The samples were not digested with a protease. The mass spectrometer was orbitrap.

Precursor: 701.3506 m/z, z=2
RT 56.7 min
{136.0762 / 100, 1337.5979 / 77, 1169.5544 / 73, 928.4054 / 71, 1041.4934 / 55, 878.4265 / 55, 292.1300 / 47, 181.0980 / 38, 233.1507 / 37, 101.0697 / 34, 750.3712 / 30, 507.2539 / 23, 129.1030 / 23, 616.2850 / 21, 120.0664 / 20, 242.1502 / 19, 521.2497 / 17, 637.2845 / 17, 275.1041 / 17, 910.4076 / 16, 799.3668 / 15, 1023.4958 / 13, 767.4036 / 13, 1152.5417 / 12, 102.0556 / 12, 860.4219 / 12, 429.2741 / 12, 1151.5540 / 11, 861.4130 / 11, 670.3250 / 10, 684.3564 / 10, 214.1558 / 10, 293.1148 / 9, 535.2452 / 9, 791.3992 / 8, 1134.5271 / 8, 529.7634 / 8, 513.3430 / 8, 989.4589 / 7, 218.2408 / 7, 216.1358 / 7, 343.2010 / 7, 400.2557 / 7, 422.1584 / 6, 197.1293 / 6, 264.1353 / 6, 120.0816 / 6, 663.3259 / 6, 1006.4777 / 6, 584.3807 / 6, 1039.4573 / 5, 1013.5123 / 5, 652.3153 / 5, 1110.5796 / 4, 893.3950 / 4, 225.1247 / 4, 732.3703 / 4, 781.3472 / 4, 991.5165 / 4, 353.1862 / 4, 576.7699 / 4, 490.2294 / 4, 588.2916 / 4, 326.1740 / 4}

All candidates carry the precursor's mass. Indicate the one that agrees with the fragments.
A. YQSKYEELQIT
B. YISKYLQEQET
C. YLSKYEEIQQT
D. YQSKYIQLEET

A
Totals of matched b and y ions: 12 for A, 2 for B, 2 for C and 6 for D.

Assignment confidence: almost certain, 99%
Marked peaks: y1-H2O 102.0556, y1 120.0664, Imm-Y 136.0762, int. LQ-CO 214.1558, int. SK 216.1358, y2 233.1507, int. LQ 242.1502, a2 264.1353, b2-NH3 275.1041, b2 292.1300, int. YE 293.1148, y3-H2O 343.2010, int. YEE 422.1584, b4-NH3 490.2294, b4 507.2539, b8^2+ 521.2497, int. YEEL 535.2452, b9-NH3^2+ 576.7699, b5-H2O 652.3153, b5 670.3250, y6 732.3703, b6-H2O 781.3472, b6 799.3668, y7-NH3 878.4265, b7-H2O 910.4076, b7 928.4054, b8-H2O 1023.4958, b8 1041.4934, y9 1110.5796, b9-H2O 1151.5540, b9-NH3 1152.5417, b9 1169.5544